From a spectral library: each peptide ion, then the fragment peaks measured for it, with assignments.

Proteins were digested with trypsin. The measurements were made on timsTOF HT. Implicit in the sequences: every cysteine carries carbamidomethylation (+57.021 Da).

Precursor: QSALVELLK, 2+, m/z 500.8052
m=86.097;h=6 = imm L/I
m=188.103;h=12 = a2
m=198.087;h=28 = b2-H2O
m=200.140;h=33
m=201.121;h=12
m=204.133;h=9
m=213.159;h=19 = internal LV
m=215.137;h=21 = internal EL-CO
m=216.098;h=40 = b2
m=224.102;h=21
m=227.133;h=9
m=227.172;h=5
m=229.117;h=56 = internal VE
m=242.186;h=12 = y2-H2O
m=243.132;h=23 = internal EL
m=260.196;h=100 = y2
m=269.125;h=25 = b3-H2O
m=270.107;h=15 = b3-NH3
m=272.160;h=10 = internal SAL
m=287.136;h=19 = b3
m=342.201;h=42 = internal LVE
m=354.215;h=6
m=355.195;h=26
m=371.231;h=6 = internal SALV
m=373.281;h=28 = y3
m=382.211;h=17 = b4-H2O
m=383.192;h=18 = b4-NH3
m=397.354;h=11
m=413.240;h=8 = internal ALVE
m=455.288;h=6 = internal LVEL
m=481.272;h=6 = b5-H2O
m=482.260;h=11 = b5-NH3
m=503.186;h=20
m=521.309;h=7
m=595.200;h=30
m=601.390;h=28 = y5
m=610.312;h=12 = b6-H2O
m=673.356;h=5
m=723.396;h=5 = b7-H2O
m=982.584;h=5
Match probability: 0.99